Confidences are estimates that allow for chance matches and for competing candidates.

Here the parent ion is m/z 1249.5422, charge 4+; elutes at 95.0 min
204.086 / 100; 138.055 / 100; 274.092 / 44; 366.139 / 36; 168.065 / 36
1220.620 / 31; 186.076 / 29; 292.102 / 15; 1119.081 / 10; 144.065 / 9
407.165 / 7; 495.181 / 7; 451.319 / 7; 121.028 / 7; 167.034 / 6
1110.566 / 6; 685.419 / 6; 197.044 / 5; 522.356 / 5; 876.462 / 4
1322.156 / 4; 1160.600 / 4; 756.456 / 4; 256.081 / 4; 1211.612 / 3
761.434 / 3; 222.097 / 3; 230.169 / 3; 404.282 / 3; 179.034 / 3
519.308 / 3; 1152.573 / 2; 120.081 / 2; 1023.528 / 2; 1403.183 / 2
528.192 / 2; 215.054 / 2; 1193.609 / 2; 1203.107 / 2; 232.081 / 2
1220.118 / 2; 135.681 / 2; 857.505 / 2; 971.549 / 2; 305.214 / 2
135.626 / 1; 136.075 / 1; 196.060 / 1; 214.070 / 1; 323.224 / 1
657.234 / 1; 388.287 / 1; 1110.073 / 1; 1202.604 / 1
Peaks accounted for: 120.081 = Imm-F | 136.075 = Imm-Y | 138.055 = oxonium HexNAc fragment | 144.065 = oxonium HexNAc fragment | 168.065 = oxonium HexNAc-2H2O | 186.076 = oxonium HexNAc-H2O | 204.086 = oxonium HexNAc | 274.092 = oxonium NeuAc-H2O | 292.102 = oxonium NeuAc | 305.214 = intact tag | 366.139 = oxonium HexHexNAc | 404.282 = b1 | 451.319 = y1 | 519.308 = b2 | 522.356 = y2 | 528.192 = oxonium Hex2HexNAc | 657.234 = oxonium HexHexNAcNeuAc | 685.419 = y3 | 756.456 = y4 | 761.434 = b4 | 857.505 = y5 | 876.462 = b5 | 971.549 = y6 | 1023.528 = b6 | 1119.081 = Y0(2+) | 1152.573 = b7 | 1220.620 = Y1(2+) | 1322.156 = Y2(2+) | 1403.183 = Y3(2+)
Possible identities:
* (tmtpro)-VDLEDFENNTAYAK(tmtpro), glycosylated (about 2758 Da of glycan, composition uncertain) [90%]

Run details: The sample was obtained from Homo sapiens. For digestion, trypsin was used. The peptide ions were fragmented by HCD; the mass spectrometer was Orbitrap Exploris 480.